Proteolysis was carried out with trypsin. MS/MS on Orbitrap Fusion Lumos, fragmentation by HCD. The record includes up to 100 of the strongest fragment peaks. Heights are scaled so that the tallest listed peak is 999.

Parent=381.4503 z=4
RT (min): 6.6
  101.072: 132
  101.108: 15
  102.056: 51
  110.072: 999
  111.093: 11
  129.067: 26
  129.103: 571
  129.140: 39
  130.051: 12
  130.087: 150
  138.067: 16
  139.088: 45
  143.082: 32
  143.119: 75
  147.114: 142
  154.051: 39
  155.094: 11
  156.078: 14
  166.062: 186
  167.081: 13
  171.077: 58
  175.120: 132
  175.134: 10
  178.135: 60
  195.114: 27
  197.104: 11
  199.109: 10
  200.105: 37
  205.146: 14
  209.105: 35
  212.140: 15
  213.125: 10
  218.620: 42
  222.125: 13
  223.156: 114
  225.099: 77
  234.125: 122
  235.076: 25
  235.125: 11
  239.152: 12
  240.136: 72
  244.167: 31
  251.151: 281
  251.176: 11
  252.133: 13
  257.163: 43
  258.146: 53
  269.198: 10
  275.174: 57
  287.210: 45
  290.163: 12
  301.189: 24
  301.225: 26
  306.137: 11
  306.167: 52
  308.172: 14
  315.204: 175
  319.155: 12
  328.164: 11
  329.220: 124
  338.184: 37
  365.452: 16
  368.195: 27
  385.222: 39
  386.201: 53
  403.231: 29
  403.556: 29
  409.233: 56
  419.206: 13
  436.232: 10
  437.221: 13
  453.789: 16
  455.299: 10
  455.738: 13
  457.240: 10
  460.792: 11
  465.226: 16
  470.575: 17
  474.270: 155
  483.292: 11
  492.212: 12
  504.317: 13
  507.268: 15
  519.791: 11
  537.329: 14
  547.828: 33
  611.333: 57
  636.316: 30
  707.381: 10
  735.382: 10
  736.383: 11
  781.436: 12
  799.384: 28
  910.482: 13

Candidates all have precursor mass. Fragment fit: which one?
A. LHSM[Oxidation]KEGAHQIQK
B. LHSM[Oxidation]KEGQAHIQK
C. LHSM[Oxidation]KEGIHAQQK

Which one? C, LHSM[Oxidation]KEGIHAQQK.

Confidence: 99%
Explained peaks: 110.072 [Imm-H], 129.103 [y1-18], 251.151 [b2], 474.270 [y4], 130.087 [y1-17], 147.114 [y1], 101.072 [Imm-Q], 223.156 [a2], 225.099 [int HS], 611.333 [y5], 275.174 [y2], 258.146 [y2-17], 386.201 [y3-17], 306.167 [y5^2], 102.056 [Imm-E], 257.163 [y2-18], 385.222 [y3-18], 338.184 [b3], 200.105 [int AQ], 209.105 [int HA], 403.231 [y3], 799.384 [b7], 235.076 [int SM[Oxidation]], 470.575 [y12^3], 365.452 [precursor-64^4], 465.226 [int HAQQ], 101.108 [Imm-K], 308.172 [int GIH], 910.482 [y8], 455.738 [y8^2], 492.212 [int SM[Oxidation]KE], 781.436 [y7], 328.164 [int AQQ], 197.104 [int HS-28], 519.791 [y9^2], 735.382 [b7-64], 457.240 [y4-17], 707.381 [y6-17]